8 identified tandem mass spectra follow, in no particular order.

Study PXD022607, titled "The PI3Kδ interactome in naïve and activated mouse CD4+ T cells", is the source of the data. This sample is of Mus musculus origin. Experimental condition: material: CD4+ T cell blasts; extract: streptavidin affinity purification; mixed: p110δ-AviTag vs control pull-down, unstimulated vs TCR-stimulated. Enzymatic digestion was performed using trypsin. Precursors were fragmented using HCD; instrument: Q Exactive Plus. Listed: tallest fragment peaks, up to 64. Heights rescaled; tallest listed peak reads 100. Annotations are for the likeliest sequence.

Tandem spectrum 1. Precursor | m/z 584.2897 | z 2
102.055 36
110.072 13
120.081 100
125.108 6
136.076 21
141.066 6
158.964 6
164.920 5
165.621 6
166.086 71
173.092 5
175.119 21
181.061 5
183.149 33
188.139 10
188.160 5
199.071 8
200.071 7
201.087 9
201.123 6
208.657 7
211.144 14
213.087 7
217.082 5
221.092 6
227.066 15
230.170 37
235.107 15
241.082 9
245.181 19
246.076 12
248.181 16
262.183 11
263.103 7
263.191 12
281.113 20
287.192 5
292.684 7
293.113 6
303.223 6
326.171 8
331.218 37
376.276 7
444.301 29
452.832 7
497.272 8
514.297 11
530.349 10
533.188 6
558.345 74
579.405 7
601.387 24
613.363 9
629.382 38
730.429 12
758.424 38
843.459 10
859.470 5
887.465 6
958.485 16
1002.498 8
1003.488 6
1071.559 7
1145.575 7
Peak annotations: 102.055 [immonium E] | 120.081 [immonium F] | 166.086 [y1] | 173.092 [internal-AE-CO] | 201.087 [internal-AE] | 230.170 [cleaved tag] | 263.103 [y2-H2O] | 281.113 [y2] | 303.223 [a1] | 331.218 [b1] | 444.301 [b2] | 530.349 [a3] | 558.345 [b3] | 601.387 [a4] | 629.382 [b4] | 730.429 [a5] | 758.424 [b5] | 859.470 [a6] | 887.465 [b6] | 1002.498 [b7]
Leading candidate: (tmt)-TLNAEEDF
Reliability: firm
Elemental formula: C48[13C]4H79N10[15N]O19; Precursor mass error: -0.8 ppm

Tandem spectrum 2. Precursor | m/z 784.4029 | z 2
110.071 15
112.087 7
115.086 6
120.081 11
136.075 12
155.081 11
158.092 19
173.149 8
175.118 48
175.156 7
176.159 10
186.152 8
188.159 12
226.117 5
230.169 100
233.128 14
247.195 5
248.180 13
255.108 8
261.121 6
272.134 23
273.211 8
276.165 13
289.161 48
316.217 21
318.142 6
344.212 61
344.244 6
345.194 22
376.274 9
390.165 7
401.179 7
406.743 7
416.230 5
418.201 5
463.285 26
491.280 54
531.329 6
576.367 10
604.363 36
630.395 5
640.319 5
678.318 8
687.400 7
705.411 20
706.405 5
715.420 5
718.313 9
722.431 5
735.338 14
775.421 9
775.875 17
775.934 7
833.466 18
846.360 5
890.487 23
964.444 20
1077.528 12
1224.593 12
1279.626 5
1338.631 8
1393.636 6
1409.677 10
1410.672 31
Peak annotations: 112.087 [immonium R-NH3] | 120.081 [immonium F] | 136.075 [immonium Y] | 155.081 [internal-GP] | 158.092 [y1-NH3] | 175.118 [y1] | 230.169 [cleaved tag] | 233.128 [internal-PY-CO] | 261.121 [internal-PY] | 272.134 [y2-NH3] | 289.161 [y2] | 316.217 [a1] | 318.142 [internal-GPY] | 344.212 [b1] | 390.165 [internal-PYE] | 401.179 [y3-NH3] | 418.201 [y3] | 463.285 [a2] | 491.280 [b2] | 576.367 [a3] | 604.363 [b3] | 678.318 [y5] | 687.400 [b4-H2O] | 705.411 [b4] | 718.313 [y6-NH3] | 735.338 [y6] | 833.466 [b5] | 890.487 [b6] | 964.444 [y8] | 1077.528 [y9] | 1224.593 [y10]
Leading candidate: (tmt)-NFITQGPYENR
Reliability: firm
Elemental formula: C67[13C]4H107N18[15N]O21; Precursor mass error: -5.2 ppm

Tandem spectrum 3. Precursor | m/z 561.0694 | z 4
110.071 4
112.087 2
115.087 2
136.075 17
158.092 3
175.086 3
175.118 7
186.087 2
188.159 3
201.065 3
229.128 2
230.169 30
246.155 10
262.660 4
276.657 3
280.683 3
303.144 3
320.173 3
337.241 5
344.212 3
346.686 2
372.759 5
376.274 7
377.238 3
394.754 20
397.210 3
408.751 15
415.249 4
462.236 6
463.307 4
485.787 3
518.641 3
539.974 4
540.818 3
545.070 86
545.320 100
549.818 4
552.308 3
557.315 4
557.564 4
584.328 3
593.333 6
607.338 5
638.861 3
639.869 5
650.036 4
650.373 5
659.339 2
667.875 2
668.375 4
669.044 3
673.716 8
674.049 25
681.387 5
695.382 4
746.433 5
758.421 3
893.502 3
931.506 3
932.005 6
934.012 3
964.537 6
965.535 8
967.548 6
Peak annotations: 112.087 [immonium R-NH3] | 136.075 [immonium Y] | 230.169 [cleaved tag] | 280.683 [y3^2] | 344.212 [b2] | 376.274 [y1] | 408.751 [b4^2] | 463.307 [y2] | 545.070 [p-CH4SO^4] | 545.320 [p-CH4SO^4 iso1] | 639.869 [y9^2]
Leading candidate: (tmt)-GGK(tmt)DM(ox)AQSIYRPSK(tmt)
Reliability: good
Elemental formula: C89[13C]12H168N23[15N]3O28S; Precursor mass error: -3.2 ppm

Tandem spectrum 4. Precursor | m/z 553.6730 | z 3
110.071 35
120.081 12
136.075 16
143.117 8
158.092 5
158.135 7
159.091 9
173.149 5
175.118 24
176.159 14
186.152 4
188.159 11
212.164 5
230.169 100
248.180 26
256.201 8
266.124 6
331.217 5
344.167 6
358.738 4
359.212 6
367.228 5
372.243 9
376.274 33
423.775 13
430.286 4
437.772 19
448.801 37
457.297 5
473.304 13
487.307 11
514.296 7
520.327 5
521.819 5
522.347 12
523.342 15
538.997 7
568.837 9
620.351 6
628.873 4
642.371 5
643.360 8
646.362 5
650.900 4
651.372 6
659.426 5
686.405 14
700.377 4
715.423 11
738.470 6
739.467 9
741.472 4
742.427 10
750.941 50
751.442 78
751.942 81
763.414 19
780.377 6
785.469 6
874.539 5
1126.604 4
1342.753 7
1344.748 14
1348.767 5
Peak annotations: 120.081 [immonium F] | 136.075 [immonium Y] | 230.169 [cleaved tag] | 331.217 [a1] | 358.738 [b2^2] | 359.212 [b1] | 376.274 [y1] | 437.772 [b4^2] | 487.307 [b5^2] | 523.342 [y2] | 568.837 [b6^2] | 642.371 [b7^2] | 650.900 [y7^2] | 686.405 [y3] | 785.469 [y4] | 874.539 [b4]
Leading candidate: (tmt)-EK(tmt)GTVYFK(tmt)
Reliability: firm
Elemental formula: C70[13C]12H130N13[15N]3O19; Precursor mass error: -2.4 ppm

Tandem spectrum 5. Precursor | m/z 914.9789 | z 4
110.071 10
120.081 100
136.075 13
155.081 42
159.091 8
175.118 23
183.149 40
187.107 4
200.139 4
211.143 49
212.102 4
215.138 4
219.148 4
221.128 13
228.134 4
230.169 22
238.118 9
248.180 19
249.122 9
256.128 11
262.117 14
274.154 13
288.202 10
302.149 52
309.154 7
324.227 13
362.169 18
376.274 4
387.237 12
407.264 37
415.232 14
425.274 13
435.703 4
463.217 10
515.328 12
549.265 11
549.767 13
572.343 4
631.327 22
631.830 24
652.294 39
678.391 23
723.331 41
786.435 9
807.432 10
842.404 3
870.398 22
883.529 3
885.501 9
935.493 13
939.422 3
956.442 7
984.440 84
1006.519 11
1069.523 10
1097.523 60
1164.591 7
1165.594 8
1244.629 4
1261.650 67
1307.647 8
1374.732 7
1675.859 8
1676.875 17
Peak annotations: 120.081 [immonium F] | 136.075 [immonium Y] | 155.081 [internal-PG] | 175.118 [y1] | 183.149 [internal-IP-CO] | 200.139 [internal-NI-CO] | 211.143 [internal-IP] | 215.138 [internal-IT] | 221.128 [internal-TF-CO] | 228.134 [internal-NI] | 230.169 [cleaved tag] | 238.118 [internal-PGT-H2O] | 249.122 [internal-TF] | 256.128 [internal-PGT] | 262.117 [internal-FN] | 288.202 [y2] | 302.149 [internal-PGF] | 324.227 [internal-IPL] | 362.169 [internal-FVD] | 415.232 [internal-PGFL] | 425.274 [internal-PLIT] | 463.217 [internal-TFVD] | 515.328 [y5] | 572.343 [internal-PLITF] | 631.327 [y12^2] | 631.830 [y12^2 iso1] | 652.294 [b3] | 678.391 [y6] | 723.331 [b4] | 807.432 [y7] | 842.404 [a5] | 870.398 [b5] | 935.493 [y8] | 956.442 [a6] | 984.440 [b6] | 1006.519 [y9] | 1069.523 [a7] | 1097.523 [b7] | 1164.591 [y11] | 1165.594 [y11 iso1] | 1244.629 [y12-NH3] | 1261.650 [y12] | 1307.647 [b9] | 1374.732 [y13] | 1675.859 [y16] | 1676.875 [y16 iso1]
Leading candidate: (tmt)-FC(cam)DAFNIPLITFVDVPGFLPGTAQEYGGIIR
Reliability: firm
Elemental formula: C169[13C]4H259N38[15N]O46S; Precursor mass error: -2.4 ppm

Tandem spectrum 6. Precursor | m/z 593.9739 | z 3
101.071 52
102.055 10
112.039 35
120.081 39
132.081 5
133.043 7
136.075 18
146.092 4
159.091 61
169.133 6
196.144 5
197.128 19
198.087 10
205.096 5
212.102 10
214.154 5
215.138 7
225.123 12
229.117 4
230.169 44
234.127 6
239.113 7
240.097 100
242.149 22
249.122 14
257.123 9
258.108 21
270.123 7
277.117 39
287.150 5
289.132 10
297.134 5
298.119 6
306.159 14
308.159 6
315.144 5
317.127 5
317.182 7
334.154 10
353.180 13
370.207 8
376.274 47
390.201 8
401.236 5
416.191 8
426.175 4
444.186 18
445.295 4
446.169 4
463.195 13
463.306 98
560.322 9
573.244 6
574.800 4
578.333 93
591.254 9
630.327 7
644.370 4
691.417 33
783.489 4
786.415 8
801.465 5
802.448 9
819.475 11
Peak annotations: 101.071 [immonium Q] | 102.055 [a1] | 120.081 [immonium F] | 159.091 [immonium W] | 214.154 [internal-LQ-CO] | 229.117 [internal-LD] | 230.169 [cleaved tag] | 240.097 [b2-H2O] | 242.149 [internal-LQ] | 249.122 [internal-FE-CO] | 257.123 [internal-QQ] | 258.108 [b2] | 277.117 [internal-FE] | 287.150 [internal-QW-CO] | 306.159 [internal-WF-CO] | 315.144 [internal-QW] | 334.154 [internal-WF] | 370.207 [internal-LQQ] | 376.274 [y1] | 390.201 [internal-FEL] | 401.236 [y5-H2O^2] | 416.191 [a3] | 426.175 [b3-H2O] | 444.186 [b3] | 445.295 [y2-H2O] | 463.195 [internal-WFE] | 463.306 [y2] | 560.322 [y3-H2O] | 573.244 [b4-H2O] | 578.333 [y3] | 591.254 [b4] | 691.417 [y4] | 801.465 [y5-H2O] | 802.448 [y5-NH3] | 819.475 [y5]
Leading candidate: (ac)-SQWFELQQLDSK(tmt)
Reliability: firm
Elemental formula: C78[13C]4H123N18[15N]O25; Precursor mass error: -2.4 ppm

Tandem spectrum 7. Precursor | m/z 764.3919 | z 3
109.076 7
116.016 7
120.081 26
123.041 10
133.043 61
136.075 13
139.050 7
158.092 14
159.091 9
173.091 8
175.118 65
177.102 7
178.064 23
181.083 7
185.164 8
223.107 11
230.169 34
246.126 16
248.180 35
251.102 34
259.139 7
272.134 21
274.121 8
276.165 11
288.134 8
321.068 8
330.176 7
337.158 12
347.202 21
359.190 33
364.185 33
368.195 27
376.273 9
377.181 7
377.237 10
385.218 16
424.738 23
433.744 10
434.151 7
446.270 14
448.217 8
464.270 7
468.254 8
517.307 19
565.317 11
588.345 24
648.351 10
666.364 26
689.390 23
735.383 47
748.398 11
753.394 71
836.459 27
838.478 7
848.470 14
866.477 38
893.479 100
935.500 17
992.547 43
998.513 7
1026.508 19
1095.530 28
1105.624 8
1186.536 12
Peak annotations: 120.081 [immonium F] | 133.043 [immonium C(cam)] | 158.092 [y1-NH3] | 173.091 [internal-TA] | 175.118 [y1] | 230.169 [cleaved tag] | 246.126 [internal-LC(cam)-CO] | 259.139 [y2-NH3] | 274.121 [internal-LC(cam)] | 276.165 [y2] | 321.068 [internal-C(cam)C(cam)] | 330.176 [y3-NH3] | 347.202 [y3] | 377.181 [internal-GFTA] | 377.237 [b1] | 434.151 [internal-LC(cam)C(cam)] | 446.270 [y4] | 464.270 [b2] | 517.307 [y5] | 565.317 [b3] | 588.345 [y6] | 648.351 [b4-H2O] | 666.364 [b4] | 689.390 [y7] | 735.383 [b5-H2O] | 753.394 [b5] | 836.459 [y8] | 838.478 [a6] | 848.470 [b6-H2O] | 866.477 [b6] | 893.479 [y9] | 992.547 [y10] | 998.513 [a7] | 1026.508 [b7] | 1105.624 [y11] | 1186.536 [b8]
Leading candidate: (tmt)-FSTTSLC(cam)C(cam)LVGFTAAVATR
Reliability: firm
Elemental formula: C97[13C]4H164N25[15N]O30S2; Precursor mass error: -5.0 ppm

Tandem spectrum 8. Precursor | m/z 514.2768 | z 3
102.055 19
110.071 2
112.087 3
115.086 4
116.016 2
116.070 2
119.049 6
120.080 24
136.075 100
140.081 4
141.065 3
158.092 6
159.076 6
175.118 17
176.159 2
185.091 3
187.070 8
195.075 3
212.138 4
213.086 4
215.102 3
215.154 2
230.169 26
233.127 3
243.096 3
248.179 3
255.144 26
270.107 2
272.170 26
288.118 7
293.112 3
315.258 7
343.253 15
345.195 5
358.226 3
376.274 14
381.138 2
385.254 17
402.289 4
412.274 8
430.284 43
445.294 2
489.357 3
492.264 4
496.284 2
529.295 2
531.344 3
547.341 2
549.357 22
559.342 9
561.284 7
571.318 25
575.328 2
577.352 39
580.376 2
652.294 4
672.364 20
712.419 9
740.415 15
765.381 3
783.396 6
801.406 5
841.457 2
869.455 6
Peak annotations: 102.055 [immonium E] | 112.087 [immonium R-NH3] | 120.080 [immonium F] | 136.075 [immonium Y] | 141.065 [internal-TG-H2O] | 158.092 [y1-NH3] | 159.076 [internal-TG] | 175.118 [y1] | 187.070 [internal-GE] | 230.169 [cleaved tag] | 255.144 [y2-NH3] | 270.107 [internal-ETG-H2O] | 272.170 [y2] | 288.118 [internal-ETG] | 293.112 [internal-YE] | 315.258 [a1] | 343.253 [b1] | 385.254 [y3] | 402.289 [a2] | 412.274 [b2-H2O] | 430.284 [b2] | 496.284 [y4-H2O] | 549.357 [a3] | 559.342 [b3-H2O] | 571.318 [y5] | 577.352 [b3] | 672.364 [y6] | 712.419 [a4] | 740.415 [b4] | 783.396 [y7-H2O] | 801.406 [y7] | 841.457 [a5] | 869.455 [b5]
Leading candidate: (tmt)-LSFYETGEIPR
Reliability: firm
Elemental formula: C68[13C]4H110N15[15N]O21; Precursor mass error: -3.3 ppm